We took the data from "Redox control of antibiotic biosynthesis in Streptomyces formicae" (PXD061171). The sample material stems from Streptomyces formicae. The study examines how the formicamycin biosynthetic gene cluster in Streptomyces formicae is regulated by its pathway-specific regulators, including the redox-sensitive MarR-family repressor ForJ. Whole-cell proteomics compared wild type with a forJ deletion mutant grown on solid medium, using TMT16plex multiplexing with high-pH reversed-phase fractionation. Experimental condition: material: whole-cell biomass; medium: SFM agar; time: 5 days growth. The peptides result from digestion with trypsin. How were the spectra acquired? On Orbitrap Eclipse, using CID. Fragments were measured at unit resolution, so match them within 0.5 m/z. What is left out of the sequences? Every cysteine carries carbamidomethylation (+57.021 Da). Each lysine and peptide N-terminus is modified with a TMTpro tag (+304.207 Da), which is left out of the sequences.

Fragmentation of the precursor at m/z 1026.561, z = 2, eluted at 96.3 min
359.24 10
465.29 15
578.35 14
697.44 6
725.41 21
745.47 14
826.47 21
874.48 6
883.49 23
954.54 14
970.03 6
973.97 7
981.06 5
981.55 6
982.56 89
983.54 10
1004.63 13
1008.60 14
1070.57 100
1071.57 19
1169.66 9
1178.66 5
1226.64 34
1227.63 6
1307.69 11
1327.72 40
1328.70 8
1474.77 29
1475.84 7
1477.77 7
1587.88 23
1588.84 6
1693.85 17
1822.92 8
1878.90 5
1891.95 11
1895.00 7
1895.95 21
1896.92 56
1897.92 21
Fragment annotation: {"y3 +LAR": 359.24, "y7": 745.47, "y8 +E": 874.48, "y10 +PV": 1070.57, "y11 +V": 1169.66, "y12 +G": 1226.64, "y13 +T": 1327.72, "y14 +F": 1474.77, "y15 +L": 1587.88, "b1 +C": 465.29, "b2 +L": 578.35, "b3 +F": 725.41, "b4 +T": 826.47, "b5 +G": 883.49, "b6 +V": 982.56, "b8 +PV": 1178.66, "b9 +E": 1307.69, "b11 +AV": 1477.77, "b13 +TD": 1693.85, "a3": 697.44, "a6": 954.54, "b6 M+1": 983.54, "y10 M+1": 1071.57, "y12 M+1": 1227.63, "y13 M+1": 1328.70, "y14 M+1": 1475.84, "y15 M+1": 1588.84}
Likeliest peptide: CLFTGVPVEAVTDLAR
Probability: 99%
PTMs: only the fixed ones; Elemental formula: C85[13C]7H151N21[15N]2O27S; Theoretical neutral mass: 2051.1046 Da; Intensity explained: 76%; Bond coverage: 10 of 15; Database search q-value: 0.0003; From protein: Sugar phosphate isomerase/epimerase (KY5_6936, A0A291QKF3); Precursor neutral mass: 2051.107 Da